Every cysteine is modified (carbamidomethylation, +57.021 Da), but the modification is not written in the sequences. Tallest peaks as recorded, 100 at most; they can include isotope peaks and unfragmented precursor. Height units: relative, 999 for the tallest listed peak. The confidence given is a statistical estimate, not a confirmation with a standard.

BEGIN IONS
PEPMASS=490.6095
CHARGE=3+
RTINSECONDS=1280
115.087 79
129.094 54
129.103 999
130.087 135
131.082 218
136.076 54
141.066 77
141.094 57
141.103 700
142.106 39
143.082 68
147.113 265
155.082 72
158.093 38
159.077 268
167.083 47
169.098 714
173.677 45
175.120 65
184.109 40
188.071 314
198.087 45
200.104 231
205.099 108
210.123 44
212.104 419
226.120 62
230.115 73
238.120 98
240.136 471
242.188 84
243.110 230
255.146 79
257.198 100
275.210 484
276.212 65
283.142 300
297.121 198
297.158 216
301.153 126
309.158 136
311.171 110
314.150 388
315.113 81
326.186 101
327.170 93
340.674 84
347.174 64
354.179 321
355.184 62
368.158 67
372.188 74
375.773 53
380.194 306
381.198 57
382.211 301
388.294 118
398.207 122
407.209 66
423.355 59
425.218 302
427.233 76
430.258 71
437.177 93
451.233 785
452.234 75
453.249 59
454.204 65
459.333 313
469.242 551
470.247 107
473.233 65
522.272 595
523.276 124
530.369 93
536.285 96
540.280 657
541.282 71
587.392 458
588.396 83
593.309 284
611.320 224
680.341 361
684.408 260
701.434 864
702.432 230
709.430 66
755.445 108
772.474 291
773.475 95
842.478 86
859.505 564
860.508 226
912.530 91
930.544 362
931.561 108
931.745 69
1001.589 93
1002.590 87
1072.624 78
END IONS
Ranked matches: {"PAAGTAAASANGAAIKK": 0.99}
Elemental formula: C62H108N20O21; Theoretical neutral mass: 1468.7998 Da; Share of listed intensity explained: 78%; Protein match: Cyclin-dependent kinase inhibitor 1C (CDKN1C, P49918); Position in protein: 250-266; Order not shown by the fragments: P1-A2
Peaks accounted for: y(1) (147.113); y(2) (275.210); y(3) (388.294); y(4) (459.333); y(5) (530.369); y(6) (587.392); y(7) (701.434); y(8) (772.474); y(9) (859.505); y(9)++ (430.258); y(10) (930.544); y(11) (1001.589); y(12) (1072.624); b(2) (169.098); b(3) (240.136); b(4) (297.158); b(5) (398.207); b(6) (469.242); b(7) (540.280); b(8) (611.320); y(1)-H2O (129.103); y(1)-NH3 (130.087); y(2)-H2O (257.198); y(7)-NH3 (684.408); y(8)-NH3 (755.445); y(9)-NH3 (842.478); y(10)-H2O (912.530); b(5)-H2O (380.194); b(6)-H2O (451.233); b(7)-H2O (522.272); b(8)-H2O (593.309); b(9)-H2O (680.341); a(2) (141.103); internal-AA-CO (115.087); internal-GT-CO (131.082); internal-GT-H2O (141.066); internal-AA (143.082); internal-GT (159.077); internal-AAG (200.104); internal-AGT-H2O (212.104); internal-AGT (230.115); internal-IK (242.188); internal-ANG (243.110); internal-AAGT (301.153); internal-ANGA (314.150); a(2) M+1 (142.106); y(2) M+1 (276.212); b(5)-H2O M+1 (381.198); b(6)-H2O M+1 (452.234); b(6) M+1 (470.247); b(7)-H2O M+1 (523.276); b(7) M+1 (541.282); y(6) M+1 (588.396); y(7) M+1 (702.432); y(8) M+1 (773.475); y(9) M+1 (860.508); y(11) M+1 (1002.590)

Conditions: Sample origin: Homo sapiens. The protein sample was treated with trypsin for digestion. Fragmentation mode: HCD.